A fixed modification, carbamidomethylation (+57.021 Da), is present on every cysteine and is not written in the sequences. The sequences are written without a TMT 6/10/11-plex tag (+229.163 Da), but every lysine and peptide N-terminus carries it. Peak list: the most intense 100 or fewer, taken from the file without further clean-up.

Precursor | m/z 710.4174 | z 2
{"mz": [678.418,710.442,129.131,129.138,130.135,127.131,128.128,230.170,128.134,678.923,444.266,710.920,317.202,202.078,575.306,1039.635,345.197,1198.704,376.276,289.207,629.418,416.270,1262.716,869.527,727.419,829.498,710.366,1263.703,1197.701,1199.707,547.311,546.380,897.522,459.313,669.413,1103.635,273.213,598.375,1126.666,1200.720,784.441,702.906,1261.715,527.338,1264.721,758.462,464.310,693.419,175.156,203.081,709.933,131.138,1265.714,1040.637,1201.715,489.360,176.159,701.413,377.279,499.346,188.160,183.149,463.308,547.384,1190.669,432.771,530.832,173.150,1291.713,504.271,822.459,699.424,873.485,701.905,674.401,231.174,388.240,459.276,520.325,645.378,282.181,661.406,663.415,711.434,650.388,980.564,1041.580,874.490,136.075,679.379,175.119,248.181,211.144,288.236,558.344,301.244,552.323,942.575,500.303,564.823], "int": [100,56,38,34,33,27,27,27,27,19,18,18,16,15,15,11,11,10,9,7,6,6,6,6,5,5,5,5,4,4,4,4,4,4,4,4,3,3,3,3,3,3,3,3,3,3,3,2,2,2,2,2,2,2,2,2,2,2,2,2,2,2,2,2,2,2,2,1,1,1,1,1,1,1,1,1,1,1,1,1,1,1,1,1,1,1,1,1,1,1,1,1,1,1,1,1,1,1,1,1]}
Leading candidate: SPLAEGIM[+15.9949]K
Confidence in the match: 99%
Modified residues: oxidation on M8
Theoretical neutral mass: 1418.8209 Da
Precursor error: -0.4 ppm
Matched intensity: 63%
Bonds covered: 7 of 8
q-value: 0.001
Order not shown by the fragments: P2-L3
Peak identities: 376.276 = y1 +K | 693.419 = y4 +GIM[+15.9949] | 822.459 = y5 +E | 1103.635 = y8 +PLA | 552.323 = y8++ | 317.202 = b1 +S | 527.338 = b3 +PL | 598.375 = b4 +A | 727.419 = b5 +E | 784.441 = b6 +G | 897.522 = b7 +I | 459.313 = y2-CH4SO | 629.418 = y4-CH4SO | 758.462 = y5-CH4SO | 829.498 = y6-CH4SO | 1039.635 = y8-CH4SO | 520.325 = y8-CH4SO++ | 980.564 = b8-CH4SO | 289.207 = a1 | 499.346 = a3 | 699.424 = a5 | 869.527 = a7 | 678.418 = precursor-CH4SO++ | 701.413 = precursor-H2O++ | 701.905 = precursor-NH3++ | 230.170 = cleaved tag | 127.131 = reporter ion | 128.128 = reporter ion | 128.134 = reporter ion | 129.131 = reporter ion | 129.138 = reporter ion | 130.135 = reporter ion | 131.138 = reporter ion | 231.174 = cleaved tag M+1 | 377.279 = y1 M+1 | 678.923 = precursor-CH4SO++ M+1 | 1040.637 = y8-CH4SO M+1

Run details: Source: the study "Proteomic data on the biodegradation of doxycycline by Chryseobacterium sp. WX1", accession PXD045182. The sample originates from Chryseobacterium sp. P567. Sample conditions: strain: WX1; material: cells; time: 24 h; medium: doxycycline degradation medium. Enzymatic digestion was performed using trypsin. Spectra from Orbitrap Exploris 480, fragmentation method HCD.